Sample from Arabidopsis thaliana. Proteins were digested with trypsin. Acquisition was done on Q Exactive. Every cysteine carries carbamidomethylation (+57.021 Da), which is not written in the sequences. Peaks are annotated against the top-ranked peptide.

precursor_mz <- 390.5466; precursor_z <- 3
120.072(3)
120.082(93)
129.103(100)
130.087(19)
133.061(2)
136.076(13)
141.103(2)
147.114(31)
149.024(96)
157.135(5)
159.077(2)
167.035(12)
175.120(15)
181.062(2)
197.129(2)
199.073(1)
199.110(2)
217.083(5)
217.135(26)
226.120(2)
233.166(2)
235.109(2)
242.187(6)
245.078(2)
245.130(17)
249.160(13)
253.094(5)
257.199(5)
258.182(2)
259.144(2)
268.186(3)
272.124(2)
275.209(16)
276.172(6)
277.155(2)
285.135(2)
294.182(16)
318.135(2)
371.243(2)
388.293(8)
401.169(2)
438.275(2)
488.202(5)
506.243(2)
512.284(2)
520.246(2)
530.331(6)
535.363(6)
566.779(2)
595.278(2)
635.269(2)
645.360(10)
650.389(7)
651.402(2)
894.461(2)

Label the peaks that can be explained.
[(129.103, "y1-18"), (120.082, "imm(F)"), (147.114, "y1"), (130.087, "y1-17"), (275.209, "y2"), (388.293, "y3"), (650.389, "y5"), (535.363, "y4"), (276.172, "b2"), (488.202, "internal KDEN[Deamidated]"), (257.199, "y2-18"), (268.186, "y4(2+)"), (258.182, "y2-17"), (894.461, "y7"), (635.269, "b5"), (318.135, "b5(2+)"), (520.246, "b4"), (259.144, "b2-17")]

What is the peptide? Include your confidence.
{"FKDEN[Deamidated]FIKK": "99%"}

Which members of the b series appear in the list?
b2, b4 and b5.

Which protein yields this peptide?
Peptidyl-prolyl cis-trans isomerase CYP19-1 (CYP19-1, Q38900), residues 91 to 99; the same sequence is also encoded elsewhere (other genes: 1).

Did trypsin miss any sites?
missed=2; after K2 and K8.